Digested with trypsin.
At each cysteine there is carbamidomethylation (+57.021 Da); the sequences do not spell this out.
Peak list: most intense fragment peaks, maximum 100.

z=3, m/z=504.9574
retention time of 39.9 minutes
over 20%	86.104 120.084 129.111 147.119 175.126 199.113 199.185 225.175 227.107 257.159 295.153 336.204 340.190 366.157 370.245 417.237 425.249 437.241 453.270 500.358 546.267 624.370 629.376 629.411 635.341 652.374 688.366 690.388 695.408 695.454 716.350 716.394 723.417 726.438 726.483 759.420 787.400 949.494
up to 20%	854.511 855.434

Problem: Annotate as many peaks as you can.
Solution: 500.358 y4, 629.411 y5 +E, 726.438 y6 +P, 854.511 y8 +GA, 417.237 b3 +RLM[+15.9949], 546.267 b4 +E, 716.394 b6 +LG, 787.400 b7 +A, 257.159 y2-NH3, 370.245 y3-NH3, 652.374 b6-CH4SO, 723.417 b7-CH4SO, 129.111 a1, 759.420 a7, 340.190 int PEI, 453.270 int PEII

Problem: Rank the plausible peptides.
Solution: RLM[+15.9949]ELGAPEIIVR
Confidence: 99%